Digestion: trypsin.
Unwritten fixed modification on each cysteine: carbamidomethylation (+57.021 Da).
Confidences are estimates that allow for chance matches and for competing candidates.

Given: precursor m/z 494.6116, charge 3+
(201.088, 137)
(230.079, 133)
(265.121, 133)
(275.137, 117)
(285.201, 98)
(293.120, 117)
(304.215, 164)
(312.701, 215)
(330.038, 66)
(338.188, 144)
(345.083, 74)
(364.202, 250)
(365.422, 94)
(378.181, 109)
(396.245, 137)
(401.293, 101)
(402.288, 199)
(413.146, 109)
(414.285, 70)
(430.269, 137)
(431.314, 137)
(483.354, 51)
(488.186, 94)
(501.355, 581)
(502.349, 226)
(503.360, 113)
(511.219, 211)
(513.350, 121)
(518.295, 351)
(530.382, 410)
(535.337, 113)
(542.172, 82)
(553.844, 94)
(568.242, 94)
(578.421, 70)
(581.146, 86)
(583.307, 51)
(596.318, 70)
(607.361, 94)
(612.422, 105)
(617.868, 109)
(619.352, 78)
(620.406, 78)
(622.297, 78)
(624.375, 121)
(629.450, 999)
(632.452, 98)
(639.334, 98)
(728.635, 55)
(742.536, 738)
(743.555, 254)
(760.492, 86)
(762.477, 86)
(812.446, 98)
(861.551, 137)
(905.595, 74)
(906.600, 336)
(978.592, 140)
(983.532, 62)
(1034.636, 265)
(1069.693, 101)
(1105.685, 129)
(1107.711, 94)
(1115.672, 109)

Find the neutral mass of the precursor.
1480.813 Da; that is (m/z − 1.00728) times 3.

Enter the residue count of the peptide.
Its length is 13 residues.

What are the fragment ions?
431.31 (y3); 530.38 (y4); 629.45 (y5); 742.54 (y6); 905.60 (y7); 1034.64 (y8); 1105.69 (y9); 230.08 (b3); 414.29 (y3-NH3); 513.35 (y4-NH3); 612.42 (y5-NH3); 617.87 (y10-H2O^2+); 511.22 (int. FAEY)

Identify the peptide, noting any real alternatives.
DGGFAEYIVVKRK
Confidence: 99%
Other possibilities: none found

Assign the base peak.
The peak at m/z 629.450 is assigned to y5, which represents the last 5 residues (VVKRK), charge 1+.

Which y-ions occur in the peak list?
y3, y4, y5, y6, y7, y8 and y9.